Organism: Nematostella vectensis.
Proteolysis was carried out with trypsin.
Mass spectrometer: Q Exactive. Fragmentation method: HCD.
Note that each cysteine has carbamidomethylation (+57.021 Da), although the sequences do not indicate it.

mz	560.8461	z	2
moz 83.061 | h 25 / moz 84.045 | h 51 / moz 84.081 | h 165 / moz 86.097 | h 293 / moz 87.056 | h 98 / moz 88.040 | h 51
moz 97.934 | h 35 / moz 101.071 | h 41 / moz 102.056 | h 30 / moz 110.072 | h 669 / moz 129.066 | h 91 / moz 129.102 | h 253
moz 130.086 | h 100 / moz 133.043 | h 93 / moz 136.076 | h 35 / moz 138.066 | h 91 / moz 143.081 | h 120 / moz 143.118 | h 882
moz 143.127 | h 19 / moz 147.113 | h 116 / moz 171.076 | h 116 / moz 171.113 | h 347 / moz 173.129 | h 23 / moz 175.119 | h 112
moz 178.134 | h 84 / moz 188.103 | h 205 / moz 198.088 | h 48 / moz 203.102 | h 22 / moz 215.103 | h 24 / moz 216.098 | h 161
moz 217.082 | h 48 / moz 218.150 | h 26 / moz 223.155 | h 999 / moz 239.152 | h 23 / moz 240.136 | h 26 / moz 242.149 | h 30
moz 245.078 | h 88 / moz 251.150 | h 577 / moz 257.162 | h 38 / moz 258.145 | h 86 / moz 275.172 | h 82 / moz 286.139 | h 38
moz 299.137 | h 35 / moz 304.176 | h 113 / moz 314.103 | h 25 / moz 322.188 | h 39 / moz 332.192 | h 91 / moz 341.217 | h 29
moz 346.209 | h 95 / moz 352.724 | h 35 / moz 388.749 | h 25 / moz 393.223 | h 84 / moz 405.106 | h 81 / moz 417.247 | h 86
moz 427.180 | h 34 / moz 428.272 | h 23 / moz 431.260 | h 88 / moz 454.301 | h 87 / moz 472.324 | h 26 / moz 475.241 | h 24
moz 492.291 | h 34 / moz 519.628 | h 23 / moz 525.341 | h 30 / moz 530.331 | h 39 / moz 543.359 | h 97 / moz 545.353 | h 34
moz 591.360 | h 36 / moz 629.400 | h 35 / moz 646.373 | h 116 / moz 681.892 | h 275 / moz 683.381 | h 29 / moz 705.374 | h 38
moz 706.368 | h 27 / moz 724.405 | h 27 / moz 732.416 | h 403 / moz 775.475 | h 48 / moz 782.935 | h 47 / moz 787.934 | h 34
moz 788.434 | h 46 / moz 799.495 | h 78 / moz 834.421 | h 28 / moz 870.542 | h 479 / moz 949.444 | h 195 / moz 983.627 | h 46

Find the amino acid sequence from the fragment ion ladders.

The neutral mass of the precursor (m/z 560.8461, 2+) is 1119.678 Da.

The y ladder begins at 19.018 (water plus a proton) and is read from the C-terminus:
y1 147.113: +128.095 = K
y2 275.172: +128.059 = Q
y3 346.209: +71.037 = A
y4 417.247: +71.038 = A
y5 530.331: +113.084 = L/I
y6 629.400: +99.069 = V
y8 799.495: +170.095 = a gap, perhaps A + V, or G + L/I
y9 870.542: +71.047 = A
y10 983.627: +113.085 = L/I
From the end of the y ladder to the whole peptide (MH+): 137.06 = H

b series (read from the N-terminus; start 1.007, a proton):
b2 251.150: +250.143 = a gap, perhaps H + L/I
b3 322.188: +71.038 = A
b4 393.223: +71.035 = A
b5 492.291: +99.068 = V
b6 591.360: +99.069 = V
b8 775.475: +184.115 = a gap, perhaps A + L/I
Step from the final b ion to the whole peptide (MH+ - H2O): 327.20 = residues left unassigned

Peptide matched to the spectrum: HIAAVVLAAQK, computed mass 1119.676 Da. The masses do not tell L from I, so that choice is not read from the ladders.

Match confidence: 99%
Annotated peaks: y1 = 147.113, y2 = 275.172, y3 = 346.209, y4 = 417.247, y5 = 530.331, y6 = 629.400, y8 = 799.495, y9 = 870.542, y10 = 983.627, b2 = 251.150, b3 = 322.188, b4 = 393.223, b5 = 492.291, b6 = 591.360, b7²⁺ = 352.724, b8 = 775.475, y1-H2O = 129.102, y1-NH3 = 130.086, y2-H2O = 257.162, y2-NH3 = 258.145, b3-H2O = 304.176, a2 = 223.155, int. AA = 143.081, int. AV-CO = 143.118, int. AV = 171.113, int. AAV = 242.149, int. AAVV = 341.217, immonium Q-NH3 = 84.045, immonium K-NH3 = 84.081, immonium L/I = 86.097, immonium Q = 101.071, immonium H = 110.072